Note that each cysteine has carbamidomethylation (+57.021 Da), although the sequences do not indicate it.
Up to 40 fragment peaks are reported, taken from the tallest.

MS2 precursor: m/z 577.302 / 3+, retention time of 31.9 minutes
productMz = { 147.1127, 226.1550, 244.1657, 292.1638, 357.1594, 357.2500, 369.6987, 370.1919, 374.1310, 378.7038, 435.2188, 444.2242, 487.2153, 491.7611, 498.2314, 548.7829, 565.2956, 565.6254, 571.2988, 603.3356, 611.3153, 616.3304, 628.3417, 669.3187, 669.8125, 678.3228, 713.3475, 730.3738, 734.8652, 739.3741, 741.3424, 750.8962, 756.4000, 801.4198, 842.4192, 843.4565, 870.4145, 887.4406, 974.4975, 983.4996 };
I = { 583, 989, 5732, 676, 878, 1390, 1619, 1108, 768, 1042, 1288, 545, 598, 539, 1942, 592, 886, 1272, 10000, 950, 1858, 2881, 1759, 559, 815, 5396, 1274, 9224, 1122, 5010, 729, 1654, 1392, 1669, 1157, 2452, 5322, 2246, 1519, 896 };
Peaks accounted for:
147.1127,y1
226.1550,y2-H2O
244.1657,y2
357.2500,y3
369.6987,b6-H2O++
370.1919,b6-NH3++
374.1310,internal NGSD
378.7038,b6++
435.2188,b7-H2O++
444.2242,b7++
491.7611,b8-H2O++
498.2314,b4-NH3
548.7829,b9-H2O++
571.2988,prec-H2O+++
611.3153,b5-NH3
616.3304,y6
628.3417,b5
678.3228,b12-H2O++
713.3475,y7-NH3
730.3738,y7
734.8652,b13-H2O++
739.3741,b6-NH3
750.8962,y13++
756.4000,b6
801.4198,y14++
843.4565,y8
870.4145,b7-NH3
887.4406,b7
974.4975,y9
983.4996,b8-NH3
Leading candidate: QTERIQMINGSDLPK (very high)
Formula: C72H124N22O25S
Calculated mass: 1728.8829 Da
Share of listed intensity explained: 90%
Bond coverage: 10 of 14
Protein's organism: Homo sapiens
Observed mass: 1728.884 Da

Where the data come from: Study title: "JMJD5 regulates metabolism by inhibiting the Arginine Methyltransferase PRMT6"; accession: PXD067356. Species listed for the study: Homo sapiens and Mus musculus. Sample conditions: genotype: JMJD5 catalytically dead mutant. Digestion was done with trypsin. The mass spectrometer used was Orbitrap Fusion Lumos, with HCD as the fragmentation method.